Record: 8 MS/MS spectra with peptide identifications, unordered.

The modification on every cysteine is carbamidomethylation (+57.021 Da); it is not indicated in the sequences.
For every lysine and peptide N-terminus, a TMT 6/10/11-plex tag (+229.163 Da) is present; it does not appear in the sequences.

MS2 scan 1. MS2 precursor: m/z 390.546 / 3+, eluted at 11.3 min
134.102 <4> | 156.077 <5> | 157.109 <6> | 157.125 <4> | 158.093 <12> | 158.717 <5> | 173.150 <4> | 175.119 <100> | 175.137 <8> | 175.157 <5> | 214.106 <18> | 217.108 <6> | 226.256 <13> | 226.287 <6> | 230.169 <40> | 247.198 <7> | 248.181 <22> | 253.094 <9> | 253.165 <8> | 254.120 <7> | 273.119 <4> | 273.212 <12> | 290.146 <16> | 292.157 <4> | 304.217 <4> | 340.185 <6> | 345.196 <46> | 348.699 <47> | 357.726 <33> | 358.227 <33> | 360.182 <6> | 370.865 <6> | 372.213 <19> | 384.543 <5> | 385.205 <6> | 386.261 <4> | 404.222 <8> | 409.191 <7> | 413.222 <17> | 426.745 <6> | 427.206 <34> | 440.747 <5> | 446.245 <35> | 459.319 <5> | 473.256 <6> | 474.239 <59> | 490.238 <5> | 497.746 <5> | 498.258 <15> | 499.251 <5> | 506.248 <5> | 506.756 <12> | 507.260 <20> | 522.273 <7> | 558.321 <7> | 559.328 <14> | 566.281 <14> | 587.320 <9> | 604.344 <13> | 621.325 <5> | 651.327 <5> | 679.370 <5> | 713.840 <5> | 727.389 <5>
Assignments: 175.119 (y1) | 290.146 (y2) | 427.206 (y3) | 214.106 (y3++) | 292.157 (y4++) | 348.699 (y5++) | 413.222 (y6++) | 345.196 (b1) | 474.239 (b2) | 587.320 (b3) | 372.213 (b4++) | 440.747 (b5++) | 498.258 (b6++) | 157.109 (y1-H2O) | 158.093 (y1-NH3) | 273.119 (y2-NH3) | 409.191 (y3-H2O) | 566.281 (y4-NH3) | 679.370 (y5-NH3) | 340.185 (y5-NH3++) | 446.245 (a2) | 559.328 (a3) | 384.543 (precursor-H2O+++) | 253.094 (int(HD)) | 230.169 (whole tag)
Putative peptide: DEIRHDR [0.99]
Share of listed intensity explained: 62%

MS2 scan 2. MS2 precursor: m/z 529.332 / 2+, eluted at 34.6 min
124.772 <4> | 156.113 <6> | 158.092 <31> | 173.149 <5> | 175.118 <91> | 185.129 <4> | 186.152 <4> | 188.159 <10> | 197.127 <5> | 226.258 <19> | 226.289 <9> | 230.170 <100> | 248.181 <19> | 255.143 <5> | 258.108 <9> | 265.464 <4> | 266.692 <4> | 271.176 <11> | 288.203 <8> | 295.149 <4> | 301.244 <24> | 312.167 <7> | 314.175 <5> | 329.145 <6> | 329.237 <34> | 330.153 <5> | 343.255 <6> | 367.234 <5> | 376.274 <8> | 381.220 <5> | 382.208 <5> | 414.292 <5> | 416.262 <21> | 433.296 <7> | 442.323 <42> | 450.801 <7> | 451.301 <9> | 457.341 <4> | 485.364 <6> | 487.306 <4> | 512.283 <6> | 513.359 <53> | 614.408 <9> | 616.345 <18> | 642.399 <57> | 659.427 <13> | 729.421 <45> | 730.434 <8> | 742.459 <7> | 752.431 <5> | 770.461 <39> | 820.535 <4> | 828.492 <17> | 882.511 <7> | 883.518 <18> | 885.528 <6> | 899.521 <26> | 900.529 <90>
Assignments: 175.118 (y1) | 288.203 (y2) | 416.262 (y3) | 616.345 (y5) | 729.421 (y6) | 329.237 (b1) | 442.323 (b2) | 513.359 (b3) | 642.399 (b4) | 770.461 (b5) | 158.092 (y1-NH3) | 271.176 (y2-NH3) | 301.244 (a1) | 485.364 (a3) | 614.408 (a4) | 185.129 (int(LA)) | 258.108 (int(EQ)) | 329.145 (int(AEQ)) | 230.170 (whole tag)
Putative peptide: VLAEQLR [0.95]
Share of listed intensity explained: 61%

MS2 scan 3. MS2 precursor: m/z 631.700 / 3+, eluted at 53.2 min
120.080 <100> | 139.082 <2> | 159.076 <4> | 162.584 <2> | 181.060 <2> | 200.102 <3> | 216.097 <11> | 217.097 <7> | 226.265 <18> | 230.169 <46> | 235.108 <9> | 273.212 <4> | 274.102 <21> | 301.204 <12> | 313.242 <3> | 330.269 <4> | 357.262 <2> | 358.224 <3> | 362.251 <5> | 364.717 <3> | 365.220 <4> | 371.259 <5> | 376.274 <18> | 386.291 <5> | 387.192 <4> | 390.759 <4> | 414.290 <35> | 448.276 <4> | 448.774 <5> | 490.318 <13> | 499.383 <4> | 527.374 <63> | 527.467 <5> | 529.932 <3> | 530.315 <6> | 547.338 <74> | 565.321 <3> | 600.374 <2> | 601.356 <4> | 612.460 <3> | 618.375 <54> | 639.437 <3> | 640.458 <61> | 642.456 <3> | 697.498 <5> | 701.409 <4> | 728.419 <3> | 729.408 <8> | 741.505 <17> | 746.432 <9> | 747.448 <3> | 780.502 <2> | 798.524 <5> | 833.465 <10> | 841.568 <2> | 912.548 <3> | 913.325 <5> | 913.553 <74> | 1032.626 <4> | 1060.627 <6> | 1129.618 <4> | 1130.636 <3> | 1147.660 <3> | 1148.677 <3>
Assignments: 376.274 (y1) | 490.318 (y2) | 547.338 (y3) | 618.375 (y4) | 746.432 (y5) | 833.465 (y6) | 301.204 (b1) | 414.290 (b2) | 527.374 (b3) | 640.458 (b4) | 741.505 (b5) | 798.524 (b6) | 913.553 (b7) | 1060.627 (b8) | 1147.660 (b9) | 530.315 (y3-NH3) | 729.408 (y5-NH3) | 273.212 (a1) | 386.291 (a2) | 499.383 (a3) | 612.460 (a4) | 1032.626 (a8) | 159.076 (int(TG)) | 200.102 (int(QA)) | 216.097 (int(SQ)) | 217.097 (int(FS-H2O)) | 235.108 (int(FS)) | 274.102 (int(TGD)) | 120.080 (imm. F) | 230.169 (whole tag)
Putative peptide: ALLLTGDFSQAGNK [0.99]
Share of listed intensity explained: 84%

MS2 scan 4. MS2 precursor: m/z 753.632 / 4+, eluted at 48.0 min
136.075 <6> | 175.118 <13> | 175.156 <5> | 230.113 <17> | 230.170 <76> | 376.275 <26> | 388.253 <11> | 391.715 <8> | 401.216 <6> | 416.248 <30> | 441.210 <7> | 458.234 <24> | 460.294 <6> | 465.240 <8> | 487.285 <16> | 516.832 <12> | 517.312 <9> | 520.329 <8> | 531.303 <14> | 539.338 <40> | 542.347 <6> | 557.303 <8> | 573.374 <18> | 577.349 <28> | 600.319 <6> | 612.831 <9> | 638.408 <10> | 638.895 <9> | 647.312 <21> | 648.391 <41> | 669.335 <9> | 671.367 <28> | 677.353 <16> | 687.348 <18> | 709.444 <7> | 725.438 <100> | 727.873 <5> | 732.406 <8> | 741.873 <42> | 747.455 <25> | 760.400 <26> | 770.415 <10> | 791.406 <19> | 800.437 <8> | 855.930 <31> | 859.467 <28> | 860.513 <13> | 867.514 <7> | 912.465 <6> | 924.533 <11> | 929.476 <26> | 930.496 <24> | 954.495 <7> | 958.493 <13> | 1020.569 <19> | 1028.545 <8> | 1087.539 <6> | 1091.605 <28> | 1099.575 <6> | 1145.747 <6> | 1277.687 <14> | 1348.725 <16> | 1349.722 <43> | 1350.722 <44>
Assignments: 175.118 (y1) | 401.216 (y3) | 458.234 (y4) | 557.303 (y5) | 770.415 (y7) | 958.493 (y9) | 1087.539 (y10) | 542.347 (b4) | 867.514 (b7) | 924.533 (b8) | 531.303 (b9++) | 612.831 (b10++) | 677.353 (b11++) | 741.873 (b12++) | 791.406 (b13++) | 855.930 (b14++) | 912.465 (b15++) | 441.210 (y4-NH3) | 136.075 (imm. Y) | 230.170 (whole tag)
Putative peptide: AAGLEPVGHYEEVELTETSVNVGPER [0.99]
Share of listed intensity explained: 28%

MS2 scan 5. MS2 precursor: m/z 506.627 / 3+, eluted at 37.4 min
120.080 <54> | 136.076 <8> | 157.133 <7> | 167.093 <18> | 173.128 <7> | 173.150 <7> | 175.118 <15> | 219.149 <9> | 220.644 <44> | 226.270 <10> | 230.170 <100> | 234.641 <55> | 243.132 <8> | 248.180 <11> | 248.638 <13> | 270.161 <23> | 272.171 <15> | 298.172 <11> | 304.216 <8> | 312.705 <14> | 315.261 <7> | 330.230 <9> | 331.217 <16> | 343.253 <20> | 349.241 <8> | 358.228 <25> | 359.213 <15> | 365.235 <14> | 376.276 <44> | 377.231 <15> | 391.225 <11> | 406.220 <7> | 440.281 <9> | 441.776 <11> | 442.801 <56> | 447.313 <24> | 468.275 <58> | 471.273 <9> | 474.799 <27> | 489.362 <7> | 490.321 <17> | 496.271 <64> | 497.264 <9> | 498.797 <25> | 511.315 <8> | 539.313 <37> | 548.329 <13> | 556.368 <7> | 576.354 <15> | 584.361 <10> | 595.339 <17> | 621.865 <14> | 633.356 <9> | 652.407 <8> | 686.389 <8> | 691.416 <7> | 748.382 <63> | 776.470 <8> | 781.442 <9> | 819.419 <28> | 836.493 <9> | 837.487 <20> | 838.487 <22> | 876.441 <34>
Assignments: 376.276 (y1) | 447.313 (y2) | 576.354 (y3) | 776.470 (y5) | 359.213 (b1) | 496.271 (b2) | 248.638 (b2++) | 595.339 (b3) | 298.172 (b3++) | 406.220 (b5-H2O++) | 331.217 (a1) | 468.275 (a2) | 120.080 (imm. F) | 230.170 (whole tag)
Putative peptide: EHVFSLEAK [0.99]
Share of listed intensity explained: 35%

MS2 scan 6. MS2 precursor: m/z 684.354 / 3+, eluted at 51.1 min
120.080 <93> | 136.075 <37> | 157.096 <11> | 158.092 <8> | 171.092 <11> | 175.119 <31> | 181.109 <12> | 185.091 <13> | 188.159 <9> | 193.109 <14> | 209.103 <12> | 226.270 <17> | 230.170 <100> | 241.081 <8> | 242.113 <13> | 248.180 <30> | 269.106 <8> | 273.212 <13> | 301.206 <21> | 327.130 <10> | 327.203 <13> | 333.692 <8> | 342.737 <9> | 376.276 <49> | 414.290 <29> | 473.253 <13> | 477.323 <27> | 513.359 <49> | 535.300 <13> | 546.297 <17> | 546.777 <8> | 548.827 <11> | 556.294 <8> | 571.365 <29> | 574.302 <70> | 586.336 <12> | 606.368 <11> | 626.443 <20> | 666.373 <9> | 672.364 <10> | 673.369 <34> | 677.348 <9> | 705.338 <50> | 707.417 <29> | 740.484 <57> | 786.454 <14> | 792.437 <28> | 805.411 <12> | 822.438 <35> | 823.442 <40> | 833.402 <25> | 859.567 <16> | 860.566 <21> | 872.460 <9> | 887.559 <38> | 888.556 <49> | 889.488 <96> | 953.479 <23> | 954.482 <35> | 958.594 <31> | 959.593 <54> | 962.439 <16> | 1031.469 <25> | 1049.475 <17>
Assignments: 175.119 (y1) | 535.300 (y4) | 792.437 (y7) | 889.488 (y8) | 473.253 (b2) | 574.302 (b3) | 705.338 (b4) | 833.402 (b5) | 962.439 (b6) | 1049.475 (b7) | 158.092 (y1-NH3) | 872.460 (y8-NH3) | 556.294 (b3-H2O) | 1031.469 (b7-H2O) | 677.348 (a4) | 805.411 (a5) | 242.113 (int(PSG)) | 327.203 (int(IVN)) | 120.080 (imm. F) | 230.170 (whole tag)
Putative peptide: ENTMQESLPSGIVNFR [0.99]
Share of listed intensity explained: 39%

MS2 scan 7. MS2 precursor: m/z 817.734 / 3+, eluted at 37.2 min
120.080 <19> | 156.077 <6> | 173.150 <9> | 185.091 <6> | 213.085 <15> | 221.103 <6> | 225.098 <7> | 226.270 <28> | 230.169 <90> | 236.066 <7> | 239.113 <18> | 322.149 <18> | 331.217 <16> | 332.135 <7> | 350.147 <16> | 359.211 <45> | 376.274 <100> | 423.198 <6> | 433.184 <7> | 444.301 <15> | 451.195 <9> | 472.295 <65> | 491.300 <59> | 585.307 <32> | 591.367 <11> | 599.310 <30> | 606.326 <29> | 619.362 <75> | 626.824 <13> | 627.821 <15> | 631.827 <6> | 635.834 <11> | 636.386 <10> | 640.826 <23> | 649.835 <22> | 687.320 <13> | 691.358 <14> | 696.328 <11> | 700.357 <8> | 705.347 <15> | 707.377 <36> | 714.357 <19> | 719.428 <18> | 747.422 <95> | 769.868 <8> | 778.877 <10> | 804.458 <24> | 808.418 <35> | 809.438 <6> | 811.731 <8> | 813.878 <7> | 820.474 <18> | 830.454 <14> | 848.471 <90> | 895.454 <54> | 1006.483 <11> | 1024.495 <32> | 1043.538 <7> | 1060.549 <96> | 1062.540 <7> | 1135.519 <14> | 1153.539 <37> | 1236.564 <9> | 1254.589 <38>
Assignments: 376.274 (y1) | 491.300 (y2) | 606.326 (y3) | 707.377 (y4) | 808.418 (y5) | 895.454 (y6) | 1024.495 (y7) | 1153.539 (y8) | 1254.589 (y9) | 696.328 (y10++) | 359.211 (b1) | 472.295 (b2) | 619.362 (b3) | 747.422 (b4) | 848.471 (b5) | 1060.549 (b7) | 599.310 (b8++) | 649.835 (b9++) | 714.357 (b10++) | 778.877 (b11++) | 1006.483 (y7-H2O) | 1135.519 (y8-H2O) | 1236.564 (y9-H2O) | 687.320 (y10-H2O++) | 830.454 (b5-H2O) | 1043.538 (b7-NH3) | 640.826 (b9-H2O++) | 705.347 (b10-H2O++) | 769.868 (b11-H2O++) | 813.878 (b12-NH3++) | 331.217 (a1) | 444.301 (a2) | 591.367 (a3) | 719.428 (a4) | 820.474 (a5) | 811.731 (precursor-H2O+++) | 185.091 (int(PD-CO)) | 213.085 (int(PD)) | 221.103 (int(HT-H2O)) | 239.113 (int(HT)) | 350.147 (int(PDH)) | 451.195 (int(TPDH)) | 120.080 (imm. F) | 230.169 (whole tag)
Putative peptide: ELFQTPDHTEESTTDDK [0.99]
Share of listed intensity explained: 85%

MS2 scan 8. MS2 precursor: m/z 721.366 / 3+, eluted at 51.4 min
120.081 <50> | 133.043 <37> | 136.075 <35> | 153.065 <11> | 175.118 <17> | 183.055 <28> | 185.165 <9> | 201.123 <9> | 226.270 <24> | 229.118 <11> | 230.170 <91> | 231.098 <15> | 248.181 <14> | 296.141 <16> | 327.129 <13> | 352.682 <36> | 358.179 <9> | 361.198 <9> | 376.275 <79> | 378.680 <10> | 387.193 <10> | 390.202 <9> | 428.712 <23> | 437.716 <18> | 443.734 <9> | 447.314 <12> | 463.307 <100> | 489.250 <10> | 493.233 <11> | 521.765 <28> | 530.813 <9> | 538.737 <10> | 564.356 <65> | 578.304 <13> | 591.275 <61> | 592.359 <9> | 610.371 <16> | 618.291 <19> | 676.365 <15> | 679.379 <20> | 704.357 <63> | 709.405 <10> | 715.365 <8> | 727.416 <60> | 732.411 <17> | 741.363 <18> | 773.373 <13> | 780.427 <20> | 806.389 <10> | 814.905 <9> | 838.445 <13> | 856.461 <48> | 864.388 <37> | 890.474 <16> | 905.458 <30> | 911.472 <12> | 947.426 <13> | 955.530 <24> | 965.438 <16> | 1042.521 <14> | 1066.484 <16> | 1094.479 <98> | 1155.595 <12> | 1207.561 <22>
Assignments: 376.275 (y1) | 463.307 (y2) | 564.356 (y3) | 727.416 (y4) | 856.461 (y5) | 955.530 (y6) | 390.202 (b1) | 591.275 (b3) | 704.357 (b4) | 864.388 (b5) | 965.438 (b6) | 1094.479 (b7) | 1207.561 (b8) | 709.405 (y4-H2O) | 838.445 (y5-H2O) | 947.426 (b6-H2O) | 676.365 (a4) | 1066.484 (a7) | 715.365 (precursor-H2O+++) | 201.123 (int(VE-CO)) | 229.118 (int(VE)) | 231.098 (int(TE)) | 133.043 (imm. C(cam)) | 136.075 (imm. Y) | 230.170 (whole tag)
Putative peptide: CSNLCTEIVEYTSK [0.99]
Share of listed intensity explained: 60%

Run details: The sample material stems from Homo sapiens. Conditions of this sample: strain: SaOS-2; material: osteosarcoma cells; tmt mix: MST4 overexpression and empty vector control, three replicates each. Digestion: trypsin. Spectra were recorded on Orbitrap Fusion using HCD fragmentation.